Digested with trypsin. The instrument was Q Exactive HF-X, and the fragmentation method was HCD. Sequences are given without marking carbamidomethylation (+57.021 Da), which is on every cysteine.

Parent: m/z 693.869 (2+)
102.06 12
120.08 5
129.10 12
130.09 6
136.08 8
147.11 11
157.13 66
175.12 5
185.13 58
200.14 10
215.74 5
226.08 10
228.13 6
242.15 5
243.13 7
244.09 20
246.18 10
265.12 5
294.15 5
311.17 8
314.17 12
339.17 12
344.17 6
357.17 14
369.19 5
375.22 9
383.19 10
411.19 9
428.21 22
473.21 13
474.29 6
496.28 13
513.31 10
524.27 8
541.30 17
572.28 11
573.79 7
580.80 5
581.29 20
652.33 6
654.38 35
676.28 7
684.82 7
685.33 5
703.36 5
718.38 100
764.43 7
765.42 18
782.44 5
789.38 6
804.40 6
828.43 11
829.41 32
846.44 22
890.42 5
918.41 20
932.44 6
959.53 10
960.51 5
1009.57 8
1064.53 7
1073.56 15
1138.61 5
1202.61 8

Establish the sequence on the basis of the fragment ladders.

For precursor m/z 693.869 and charge 2+: neutral mass 1385.723 Da.

y ions in order from the C-terminus, measured from water plus a proton (19.018):
y1 147.11: +128.09 = K
y2 246.18: +99.07 = V
y3 375.22: +129.04 = E
y4 474.29: +99.07 = V
y6 718.38: +244.09 = maybe M(+15.99) + P; order not shown
y7 846.44: +128.06 = Q
y8 959.53: +113.09 = L/I
y9 1073.56: +114.03 = N
y10 1202.61: +129.05 = E
How far from the last y ion to MH+? 184.12 = maybe A + L/I; order not shown

b ladder as read from the N-terminus, with a proton (1.007) as the base:
b2 185.13: +184.12 = maybe A + L/I; order not shown
b3 314.17: +129.04 = E
b4 428.21: +114.04 = N
b5 541.30: +113.09 = L/I

Partial sequence: {184.12}ENLQ{244.09}VEVK. L = Leu or Ile.

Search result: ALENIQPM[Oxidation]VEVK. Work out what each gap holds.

184.12 Da is AL, whose residues add up to 184.121.
244.09 Da is PM[Oxidation], whose residues add up to 244.088.
Whole peptide: calculated 1385.722 Da, measured 1385.723.

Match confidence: 99%
Explained peaks: 102.06 immonium E | 129.10 y1-H2O | 130.09 y1-NH3 | 147.11 y1 | 157.13 a2 | 185.13 b2 | 200.14 int(NI-CO) | 226.08 int(EN-H2O) | 228.13 int(NI) | 242.15 int(IQ) | 243.13 int(LE) | 244.09 int(EN) | 246.18 y2 | 314.17 b3 | 344.17 int(PM[Oxidation]V) | 375.22 y3 | 411.19 b4-NH3 | 428.21 b4 | 473.21 int(PM[Oxidation]VE) | 474.29 y4 | 513.31 a5 | 524.27 b5-NH3 | 541.30 b5 | 572.28 int(PM[Oxidation]VEV) | 652.33 b6-NH3 | 654.38 y6-CH4SO | 718.38 y6 | 782.44 y7-CH4SO | 828.43 y7-H2O | 829.41 y7-NH3 | 846.44 y7 | 959.53 y8 | 1009.57 y9-CH4SO | 1073.56 y9 | 1138.61 y10-CH4SO | 1202.61 y10